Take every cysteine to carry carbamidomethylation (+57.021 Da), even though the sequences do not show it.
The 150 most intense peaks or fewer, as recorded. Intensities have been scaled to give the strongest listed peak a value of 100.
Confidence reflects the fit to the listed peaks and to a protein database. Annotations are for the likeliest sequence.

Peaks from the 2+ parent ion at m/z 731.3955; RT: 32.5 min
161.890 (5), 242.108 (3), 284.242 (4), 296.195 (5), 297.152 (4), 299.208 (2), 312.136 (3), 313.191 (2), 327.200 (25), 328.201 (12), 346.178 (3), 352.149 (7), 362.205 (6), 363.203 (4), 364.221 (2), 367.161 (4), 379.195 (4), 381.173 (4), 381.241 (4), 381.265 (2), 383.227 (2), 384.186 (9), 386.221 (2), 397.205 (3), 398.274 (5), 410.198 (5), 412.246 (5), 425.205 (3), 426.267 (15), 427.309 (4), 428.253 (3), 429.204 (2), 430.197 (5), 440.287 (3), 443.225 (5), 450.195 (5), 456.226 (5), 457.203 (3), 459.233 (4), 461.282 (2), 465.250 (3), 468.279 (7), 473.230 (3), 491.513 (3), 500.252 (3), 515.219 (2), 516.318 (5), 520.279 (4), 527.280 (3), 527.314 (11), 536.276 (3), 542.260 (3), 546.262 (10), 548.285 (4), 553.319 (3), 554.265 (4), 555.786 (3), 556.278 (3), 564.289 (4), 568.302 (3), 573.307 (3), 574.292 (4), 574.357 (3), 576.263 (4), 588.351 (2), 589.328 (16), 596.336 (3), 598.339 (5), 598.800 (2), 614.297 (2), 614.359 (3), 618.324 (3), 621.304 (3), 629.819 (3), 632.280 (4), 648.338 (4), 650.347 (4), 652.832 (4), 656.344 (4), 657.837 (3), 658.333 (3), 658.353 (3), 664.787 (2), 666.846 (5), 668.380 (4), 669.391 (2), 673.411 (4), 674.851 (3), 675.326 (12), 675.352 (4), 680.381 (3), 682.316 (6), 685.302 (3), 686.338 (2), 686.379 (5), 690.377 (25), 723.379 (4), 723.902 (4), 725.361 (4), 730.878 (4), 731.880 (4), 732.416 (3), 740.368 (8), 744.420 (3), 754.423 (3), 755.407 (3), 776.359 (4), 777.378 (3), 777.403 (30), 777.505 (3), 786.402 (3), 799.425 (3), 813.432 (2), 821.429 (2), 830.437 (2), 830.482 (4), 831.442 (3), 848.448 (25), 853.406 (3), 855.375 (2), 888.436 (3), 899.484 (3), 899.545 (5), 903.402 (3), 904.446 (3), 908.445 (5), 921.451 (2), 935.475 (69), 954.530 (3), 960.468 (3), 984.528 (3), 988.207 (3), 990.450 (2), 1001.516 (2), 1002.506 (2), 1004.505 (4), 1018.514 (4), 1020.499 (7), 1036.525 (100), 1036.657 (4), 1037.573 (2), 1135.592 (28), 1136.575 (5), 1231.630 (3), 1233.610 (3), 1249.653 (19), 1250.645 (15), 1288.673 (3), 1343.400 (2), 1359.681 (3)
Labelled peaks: y3 +TNK (362.205); y5 +QV (589.328); y6 +T (690.377); y7 +S (777.403); y8 +A (848.448); y9 +S (935.475); y10 +T (1036.525); y11 +V (1135.592); y11++ (568.302); y12 +N (1249.653); y13++ +V (674.851); b3 +LVN (327.200); b4 +V (426.267); b5 +T (527.314); b6 +S (614.359); b10 (1001.516); y8-H2O (830.437); y9-H2O++ (459.233); y10-H2O (1018.514); y12-H2O (1231.630); b6-H2O (596.336); b8-H2O (754.423); a3 (299.208); a4 (398.274); internal-QVTN (443.225); b3 M+1 (328.201); y13++ M+1 (675.352)
Candidates:
- LVNVTSASTQVTNK (prob. 99%)
Monoisotopic mass: 1460.7835 Da
Precursor mass error: -4.8 ppm
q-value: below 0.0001

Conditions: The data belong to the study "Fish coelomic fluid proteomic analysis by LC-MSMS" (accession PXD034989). Proteins were digested with trypsin. The experiment used timsTOF Pro as its mass spectrometer.